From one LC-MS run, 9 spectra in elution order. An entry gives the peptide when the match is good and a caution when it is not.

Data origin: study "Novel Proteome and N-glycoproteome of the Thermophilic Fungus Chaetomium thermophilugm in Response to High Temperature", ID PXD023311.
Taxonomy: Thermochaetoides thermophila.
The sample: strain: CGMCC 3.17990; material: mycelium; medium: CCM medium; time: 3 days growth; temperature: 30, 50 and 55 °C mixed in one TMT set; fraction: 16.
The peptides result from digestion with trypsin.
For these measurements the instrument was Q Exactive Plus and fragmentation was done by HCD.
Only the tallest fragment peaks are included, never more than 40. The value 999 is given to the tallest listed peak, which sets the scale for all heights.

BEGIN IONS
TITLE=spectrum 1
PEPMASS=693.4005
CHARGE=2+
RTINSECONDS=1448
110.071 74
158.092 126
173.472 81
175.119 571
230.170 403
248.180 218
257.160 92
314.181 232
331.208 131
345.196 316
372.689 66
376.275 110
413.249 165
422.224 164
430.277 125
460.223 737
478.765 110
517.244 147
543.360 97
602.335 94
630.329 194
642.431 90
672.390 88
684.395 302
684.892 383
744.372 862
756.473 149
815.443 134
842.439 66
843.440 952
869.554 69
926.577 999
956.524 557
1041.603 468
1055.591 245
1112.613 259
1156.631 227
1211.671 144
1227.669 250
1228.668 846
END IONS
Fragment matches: 175.12 (y1 +R) | 331.21 (y3 +GV) | 430.28 (y4 +V) | 543.36 (y5 +I) | 642.43 (y6 +V) | 756.47 (y7 +N) | 869.55 (y8 +L) | 926.58 (y9 +G) | 1041.60 (y10 +N[+0.9840]) | 345.20 (b1 +[+229.1629]-D) | 460.22 (b2 +N[+0.9840]) | 517.24 (b3 +G) | 630.33 (b4 +L) | 744.37 (b5 +N) | 843.44 (b6 +V) | 956.52 (b7 +I) | 1055.59 (b8 +V) | 1112.61 (b9 +G) | 1211.67 (b10 +V) | 158.09 (y1-NH3) | 257.16 (y2-NH3) | 314.18 (y3-NH3) | 413.25 (y4-NH3) | 602.34 (a4) | 815.44 (a6) | 684.40 (precursor-H2O^2+) | 684.89 (precursor-NH3^2+) | 230.17 (whole tag)
Best hit: [+229.1629]-DN[+0.9840]GLNVIVGVR
ID confidence: almost certain, 99%
Monoisotopic mass: 1384.7877 Da | Matched intensity: 80% | Protein match: Ketol-acid reductoisomerase, mitochondrial (CTHT_0051680, G0SDG3) | Position in protein: 107-117

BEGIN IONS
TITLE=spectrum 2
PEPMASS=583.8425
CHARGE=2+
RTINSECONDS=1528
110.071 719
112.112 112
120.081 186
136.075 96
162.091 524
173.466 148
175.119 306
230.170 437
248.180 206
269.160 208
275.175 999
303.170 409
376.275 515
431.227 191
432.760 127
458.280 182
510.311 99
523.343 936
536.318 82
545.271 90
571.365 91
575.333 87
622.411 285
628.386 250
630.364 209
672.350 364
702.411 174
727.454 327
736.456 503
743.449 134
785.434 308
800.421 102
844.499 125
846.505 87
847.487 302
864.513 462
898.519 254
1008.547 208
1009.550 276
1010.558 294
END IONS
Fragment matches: 175.12 (y1 +R) | 536.32 (y4 +LTF) | 630.36 (b4) | 743.45 (b5 +L) | 844.50 (b6 +T) | 120.08 (imm. F) | 230.17 (whole tag)
Best hit: [+229.1629]-SLAELTFR with an M+1 precursor
ID confidence: more likely than not, 70%
Could also be: other - less likely, 30%

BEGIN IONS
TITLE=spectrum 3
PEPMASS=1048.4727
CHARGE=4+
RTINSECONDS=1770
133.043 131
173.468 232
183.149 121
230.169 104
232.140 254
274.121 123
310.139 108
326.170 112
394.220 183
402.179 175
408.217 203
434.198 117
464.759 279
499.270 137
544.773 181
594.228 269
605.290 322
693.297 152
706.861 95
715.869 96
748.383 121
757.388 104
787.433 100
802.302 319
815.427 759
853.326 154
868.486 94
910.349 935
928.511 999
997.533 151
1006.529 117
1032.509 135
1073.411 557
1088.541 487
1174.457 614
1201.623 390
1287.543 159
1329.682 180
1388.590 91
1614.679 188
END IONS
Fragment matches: 232.14 (y2 +GR) | 434.20 (y4 +SD) | 594.23 (y5 +C[+57.0215]) | 693.30 (y6 +V) | 853.33 (y7 +C[+57.0215]) | 910.35 (y8 +G) | 1073.41 (y9 +Y) | 1174.46 (y10 +T) | 1287.54 (y11 +L) | 1388.59 (y12 +T) | 1614.68 (y14 +PE) | 605.29 (b3 +[+229.1629]-TNC[+57.0215]) | 815.43 (b5 +PI) | 928.51 (b6 +I) | 1088.54 (b7 +C[+57.0215]) | 1201.62 (b8 +L) | 1329.68 (b9 +Q) | 787.43 (a5) | 274.12 (internal-IC[+57.0215]) | 326.17 (internal-PID) | 402.18 (internal-C[+57.0215]LQ) | 133.04 (imm. C(cam)) | 230.17 (whole tag)
Best hit: [+229.1629]-TNC[+57.0215]PIIC[+57.0215]LQTTVGSPIDNSC[+57.0215]DPETLTYGC[+57.0215]VC[+57.0215]SDGR with an M+1 precursor
ID confidence: highly likely, 85%
Could also be: [+229.1629]-TNC[+57.0215]PIIC[+57.0215]LQTTVGSPIDN[+0.9840]SC[+57.0215]DPETLTYGC[+57.0215]VC[+57.0215]SDGR - less likely, 15%
Monoisotopic mass: 4188.8733 Da | Matched intensity: 73% | Protein match: DUF7707 domain-containing protein (CTHT_0056530, G0SCA5) | Position in protein: 42-76

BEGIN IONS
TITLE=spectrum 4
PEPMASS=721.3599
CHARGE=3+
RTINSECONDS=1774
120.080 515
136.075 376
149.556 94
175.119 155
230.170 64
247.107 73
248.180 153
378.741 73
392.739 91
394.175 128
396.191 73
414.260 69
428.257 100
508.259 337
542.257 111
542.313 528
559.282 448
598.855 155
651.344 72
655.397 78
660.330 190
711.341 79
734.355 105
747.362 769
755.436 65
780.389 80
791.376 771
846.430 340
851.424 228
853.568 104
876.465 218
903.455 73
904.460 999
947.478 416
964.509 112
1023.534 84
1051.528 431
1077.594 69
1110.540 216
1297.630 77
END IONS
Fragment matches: 175.12 (y1 +R) | 559.28 (y5) | 660.33 (y6 +T) | 747.36 (y7 +S) | 846.43 (y8 +V) | 947.48 (y9 +T) | 1110.54 (y10 +Y) | 508.26 (b2 +[+229.1629]-YD) | 734.36 (b4 +PE) | 791.38 (b5 +G) | 904.46 (b6 +L) | 1051.53 (b7 +F) | 542.26 (y5-NH3) | 1297.63 (b9-H2O) | 876.47 (a6) | 1023.53 (a7) | 120.08 (imm. F) | 136.08 (imm. Y) | 230.17 (whole tag)
Best hit: [+229.1629]-YDPEGLFYTVSTPGTER with an M+1 precursor
ID confidence: almost certain, 99%
Monoisotopic mass: 2160.0578 Da | Matched intensity: 73% | Protein match: FAD-binding PCMH-type domain-containing protein (CTHT_0069200, G0SH96) | Position in protein: 573-589

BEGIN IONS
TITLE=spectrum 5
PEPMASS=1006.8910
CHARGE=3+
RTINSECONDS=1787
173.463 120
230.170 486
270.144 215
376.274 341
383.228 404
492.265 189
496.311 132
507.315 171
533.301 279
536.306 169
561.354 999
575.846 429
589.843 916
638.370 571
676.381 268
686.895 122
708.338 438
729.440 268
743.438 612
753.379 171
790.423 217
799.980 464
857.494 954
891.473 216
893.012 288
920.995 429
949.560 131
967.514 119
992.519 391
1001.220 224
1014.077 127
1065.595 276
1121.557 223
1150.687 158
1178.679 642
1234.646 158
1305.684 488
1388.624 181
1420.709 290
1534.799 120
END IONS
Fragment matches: 376.27 (y1 +K[+229.1629]) | 561.35 (y3 +GQ) | 676.38 (y4 +N[+0.9840]) | 790.42 (y5 +N) | 891.47 (y6 +T) | 992.52 (y7 +T) | 1121.56 (y8 +E) | 1234.65 (y9 +L) | 1305.68 (y10 +A) | 492.27 (b2 +[+229.1629]-FD) | 708.34 (b4 +TD) | 1065.60 (b5 +K[+229.1629]) | 533.30 (b5^2+) | 1178.68 (b6 +L) | 589.84 (b6^2+) | 638.37 (b7^2+ +P) | 686.90 (b8^2+ +P) | 743.44 (b9^2+ +I) | 799.98 (b10^2+ +L) | 1150.69 (a6) | 230.17 (whole tag)
Best hit: [+229.1629]-FDTDK[+229.1629]LPPILNALETTNN[+0.9840]GQK[+229.1629] with an M+1 precursor
ID confidence: highly likely, 90%
Monoisotopic mass: 3016.6690 Da | Matched intensity: 63% | Protein match: ATP synthase subunit beta (CTHT_0006240, G0RYC9) | Position in protein: 67-87

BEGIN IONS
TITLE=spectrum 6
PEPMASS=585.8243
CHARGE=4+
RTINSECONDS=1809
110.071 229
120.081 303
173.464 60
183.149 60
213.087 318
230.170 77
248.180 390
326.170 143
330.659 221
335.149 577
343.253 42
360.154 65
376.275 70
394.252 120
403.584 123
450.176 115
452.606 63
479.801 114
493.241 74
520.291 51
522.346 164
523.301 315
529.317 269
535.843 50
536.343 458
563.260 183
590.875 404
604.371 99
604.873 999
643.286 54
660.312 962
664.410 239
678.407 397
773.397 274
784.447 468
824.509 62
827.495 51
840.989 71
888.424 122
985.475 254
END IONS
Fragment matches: 335.15 (y2 +C[+57.0215]R) | 450.18 (y3 +D) | 563.26 (y4 +L) | 660.31 (y5 +P) | 330.66 (y5^2+) | 773.40 (y6 +L) | 888.42 (y7 +D) | 985.48 (y8 +P) | 493.24 (y8^2+) | 643.29 (y5-NH3) | 326.17 (internal-PDL) | 360.15 (internal-FPD) | 110.07 (imm. H) | 120.08 (imm. F) | 230.17 (whole tag)
Best hit: [+229.1629]-ARIADISLHFPDLPLDC[+57.0215]R with an M+2 precursor
ID confidence: highly likely, 90%
Monoisotopic mass: 2337.2466 Da | Matched intensity: 40% | Protein match: mRNA-capping enzyme subunit beta (CTHT_0018180, G0S2R4) | Position in protein: 818-835

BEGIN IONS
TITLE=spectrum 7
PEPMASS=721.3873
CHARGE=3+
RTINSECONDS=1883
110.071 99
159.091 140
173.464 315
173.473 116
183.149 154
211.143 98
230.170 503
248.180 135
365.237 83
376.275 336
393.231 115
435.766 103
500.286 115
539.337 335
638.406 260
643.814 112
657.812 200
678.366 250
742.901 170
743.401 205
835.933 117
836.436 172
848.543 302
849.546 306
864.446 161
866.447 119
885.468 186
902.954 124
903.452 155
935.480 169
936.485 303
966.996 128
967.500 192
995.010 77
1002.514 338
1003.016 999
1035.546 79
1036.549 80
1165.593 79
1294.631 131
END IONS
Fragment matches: 376.28 (y1 +K[+229.1629]) | 539.34 (y2 +Y) | 638.41 (y3 +V) | 848.54 (y5 +PI) | 500.29 (y6^2+ +E[+21.9819]) | 742.90 (y10^2+) | 835.93 (y12^2+ +GE) | 885.47 (y13^2+ +V) | 393.23 (b1 +[+229.1629]-Y) | 678.37 (b4 +VGE) | 864.45 (b5 +W) | 935.48 (b6 +A) | 365.24 (a1) | 159.09 (imm. W) | 230.17 (whole tag) | 743.40 (y10^2+ iso1) | 836.44 (y12^2+ iso1) | 849.55 (y5 iso1)
Best hit: [+229.1629]-YVGEWAVEEPIVYK[+229.1629] plus a sodium ion in place of a proton (+21.982 Da), site not determined
ID confidence: highly likely, 90%
Protein match: Calnexin-like protein (CTHT_0053590, G0SBH4) | Position in protein: 92-105

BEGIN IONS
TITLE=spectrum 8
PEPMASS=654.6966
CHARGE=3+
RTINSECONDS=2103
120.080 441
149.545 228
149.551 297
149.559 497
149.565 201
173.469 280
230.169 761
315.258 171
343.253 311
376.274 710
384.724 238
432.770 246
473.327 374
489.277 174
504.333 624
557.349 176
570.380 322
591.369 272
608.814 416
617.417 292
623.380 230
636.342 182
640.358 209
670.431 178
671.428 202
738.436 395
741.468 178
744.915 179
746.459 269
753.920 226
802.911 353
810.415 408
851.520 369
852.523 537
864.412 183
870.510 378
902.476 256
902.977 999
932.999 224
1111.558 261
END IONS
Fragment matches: 376.27 (y1 +K[+229.1629]) | 504.33 (y2 +Q) | 617.42 (y3 +I) | 746.46 (y4 +E) | 1111.56 (y7 +PMD[+21.9819]) | 810.42 (y11^2+) | 343.25 (b1 +[+229.1629]-L) | 591.37 (b3 +FT) | 738.44 (b4 +F) | 851.52 (b5 +L) | 315.26 (a1) | 120.08 (imm. F) | 230.17 (whole tag)
Best hit: [+229.1629]-LFTFLPMDEIQK[+229.1629] + a sodium ion in place of a proton (+21.982 Da) (site open)
ID confidence: highly likely, 90%
Protein match: Tyrosine--tRNA ligase (CTHT_0059090, G0SD63) | Position in protein: 361-372

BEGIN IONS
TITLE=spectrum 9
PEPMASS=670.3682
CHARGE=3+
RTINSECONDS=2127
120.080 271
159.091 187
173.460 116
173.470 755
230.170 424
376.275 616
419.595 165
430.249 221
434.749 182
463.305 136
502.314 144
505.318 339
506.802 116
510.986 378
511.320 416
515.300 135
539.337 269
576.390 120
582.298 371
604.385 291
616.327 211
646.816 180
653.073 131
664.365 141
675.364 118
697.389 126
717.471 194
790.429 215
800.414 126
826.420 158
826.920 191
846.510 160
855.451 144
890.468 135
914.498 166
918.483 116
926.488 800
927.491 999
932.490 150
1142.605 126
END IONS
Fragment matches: 376.28 (y1 +K[+229.1629]) | 505.32 (y2 +E) | 604.39 (y3 +V) | 717.47 (y4 +L) | 846.51 (y5 +E) | 697.39 (y10^2+) | 790.43 (y11^2+ +W) | 430.25 (b2 +[+229.1629]-AE) | 616.33 (b3 +W) | 800.41 (b5 +PS) | 664.37 (precursor-H2O^3+) | 159.09 (imm. W) | 230.17 (whole tag)
Best hit: [+229.1629]-AEWPSLLDELVEK[+229.1629] + a sodium ion in place of a proton (+21.982 Da) (site open)
ID confidence: highly likely, 90%
Protein match: ATP-dependent 6-phosphofructokinase (CTHT_0014530, G0S1R4) | Position in protein: 270-282